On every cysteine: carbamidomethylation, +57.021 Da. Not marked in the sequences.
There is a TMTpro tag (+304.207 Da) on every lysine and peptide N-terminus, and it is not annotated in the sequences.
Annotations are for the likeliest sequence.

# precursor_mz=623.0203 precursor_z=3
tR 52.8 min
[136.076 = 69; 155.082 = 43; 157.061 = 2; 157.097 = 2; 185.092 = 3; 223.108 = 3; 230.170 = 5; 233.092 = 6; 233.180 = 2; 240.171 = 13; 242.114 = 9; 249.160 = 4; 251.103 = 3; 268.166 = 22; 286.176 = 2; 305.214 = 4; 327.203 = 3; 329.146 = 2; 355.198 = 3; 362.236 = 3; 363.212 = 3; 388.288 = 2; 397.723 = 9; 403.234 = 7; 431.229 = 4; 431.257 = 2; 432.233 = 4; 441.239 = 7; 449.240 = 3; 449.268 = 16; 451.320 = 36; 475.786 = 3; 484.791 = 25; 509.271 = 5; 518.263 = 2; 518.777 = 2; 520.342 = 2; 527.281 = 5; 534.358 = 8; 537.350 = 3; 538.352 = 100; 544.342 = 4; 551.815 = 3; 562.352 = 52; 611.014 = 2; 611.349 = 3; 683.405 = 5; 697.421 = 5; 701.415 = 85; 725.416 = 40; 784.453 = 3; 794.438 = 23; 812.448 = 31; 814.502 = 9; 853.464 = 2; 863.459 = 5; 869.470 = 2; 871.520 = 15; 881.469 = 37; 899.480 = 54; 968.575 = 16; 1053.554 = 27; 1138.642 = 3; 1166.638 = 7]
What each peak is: 451.320: y1 +K, 538.352: y2 +S, 701.415: y3 +Y, 814.502: y4 +L, 871.520: y5 +G, 968.575: y6 +P, 484.791: y6(2+), 362.236: b1 +G, 449.268: b2 +S, 562.352: b3 +I, 725.416: b4 +Y, 812.448: b5 +S, 899.480: b6 +S, 1053.554: b8 +PG, 1166.638: b9 +L, 520.342: y2-H2O, 683.405: y3-H2O, 475.786: y6-H2O(2+), 431.257: b2-H2O, 544.342: b3-H2O, 794.438: b5-H2O, 881.469: b6-H2O, 534.358: a3, 697.421: a4, 784.453: a5, 1138.642: a9, 155.082: int. PG, 157.097: int. SP-CO, 185.092: int. SP, 223.108: int. YS-CO, 233.092: int. YS-H2O, 242.114: int. SPG, 251.103: int. YS, 268.166: int. PGL, 329.146: int. SSPG, 355.198: int. SPGL, 431.229: int. PGLY, 518.263: int. PGLYS, 136.076: Y immonium, 305.214: intact tag
Potential peptides:
#1 GSIYSSPGLYSK - secure
Modifications: only the fixed ones | Precursor mass error: +0.4 ppm | Matched intensity: 89% | Protein match: Fermitin family homolog 2 (Fermt2, Q8CIB5) | Protein positions: 176-187 | Observed mass: 1866.039 Da | Residues the ladder does not order: none

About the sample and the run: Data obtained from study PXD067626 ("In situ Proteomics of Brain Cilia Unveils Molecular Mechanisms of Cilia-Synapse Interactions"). This sample is of Mus musculus origin. Recorded for this sample: extract: streptavidin-enriched biotinylated proteins; fraction: fraction 9. The protease here was trypsin. Acquired with HCD fragmentation.